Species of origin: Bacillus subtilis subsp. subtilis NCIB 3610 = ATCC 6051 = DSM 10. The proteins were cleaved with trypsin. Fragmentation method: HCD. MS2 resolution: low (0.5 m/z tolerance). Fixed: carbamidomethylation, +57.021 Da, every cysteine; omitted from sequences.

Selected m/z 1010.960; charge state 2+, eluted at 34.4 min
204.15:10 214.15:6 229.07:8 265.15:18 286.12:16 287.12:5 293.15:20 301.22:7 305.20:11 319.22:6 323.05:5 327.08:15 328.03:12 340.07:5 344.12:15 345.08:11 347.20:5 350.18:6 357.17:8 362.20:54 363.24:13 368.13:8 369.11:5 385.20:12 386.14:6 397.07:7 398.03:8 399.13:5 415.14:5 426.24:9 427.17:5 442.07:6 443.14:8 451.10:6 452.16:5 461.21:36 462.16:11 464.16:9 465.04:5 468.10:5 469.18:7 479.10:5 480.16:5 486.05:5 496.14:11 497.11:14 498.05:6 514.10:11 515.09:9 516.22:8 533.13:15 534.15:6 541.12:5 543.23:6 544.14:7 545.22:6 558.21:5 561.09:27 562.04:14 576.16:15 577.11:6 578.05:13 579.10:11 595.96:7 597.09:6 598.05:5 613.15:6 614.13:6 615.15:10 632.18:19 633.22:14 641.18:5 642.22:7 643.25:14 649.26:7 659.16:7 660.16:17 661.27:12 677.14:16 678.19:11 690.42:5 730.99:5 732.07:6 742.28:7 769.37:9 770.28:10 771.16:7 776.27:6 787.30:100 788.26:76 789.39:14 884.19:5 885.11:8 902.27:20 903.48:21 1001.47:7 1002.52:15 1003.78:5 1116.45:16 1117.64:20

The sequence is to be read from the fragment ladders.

In neutral form, the 2+ precursor at m/z 1010.960 has a mass of 2019.905 Da.

Beginning at water plus a proton (19.018), read the y ions from the C-terminus:
y2 204.15: +185.13 = a mass that would fit A + N, or G + K/Q
y3 305.20: +101.05 = T
y4 362.20: +57.00 = G
y5 461.21: +99.01 = V
y6 576.16: +114.95 = D
y7 690.42: +114.26 = N
y8 787.30: +96.88 = P
y9 902.27: +114.97 = D
y10 1001.47: +99.20 = V
y11 1116.45: +114.98 = D
Spacing between the final y ion and MH+: 904.46 = a gap of unknown composition

Starting from a proton (1.007), the b series reads from the N-terminus:
b2 293.15: +292.14 = a mass that would fit E + Y
b3 350.18: +57.03 = G
b4 464.16: +113.98 = N
b5 578.05: +113.89 = N
b6 677.14: +99.09 = V
b7 776.27: +99.13 = V

Joining the ladders at b 776.27 and y 1116.45: 129.20 = E

Result: [292.14 Da]GNNVVEDVDPNDVGT[185.13 Da], incomplete where a mass is shown.

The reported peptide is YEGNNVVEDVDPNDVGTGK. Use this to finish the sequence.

292.14: YE, 292.106 by calculation
185.13: GK, 185.116 by calculation
Whole peptide: calculated 2019.902 Da, measured 2019.905.

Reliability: 99%
Peak labels: y(8) at 787.30, y(4) at 362.20, y(5) at 461.21, b(5)-17 at 561.09, y(9) at 902.27, b(2) at 293.15, a(2) at 265.15, b(6)-17 at 660.16, y(11) at 1116.45, b(6) at 677.14, y(6) at 576.16, y(4)-18 at 344.12, y(4) isotope at 363.24, b(5) at 578.05, y(5) isotope at 462.16, y(3) at 305.20, y(8)-17 or y(15)-18^2+ at 770.28, y(2) at 204.15, y(8)-18 at 769.37, b(4) at 464.16, y(10) at 1001.47, a(6) at 649.26, b(6)-18 at 659.16, b(7) at 776.27, b(3) at 350.18, y(6) isotope at 577.11, y(6)-18 at 558.21, y(7) at 690.42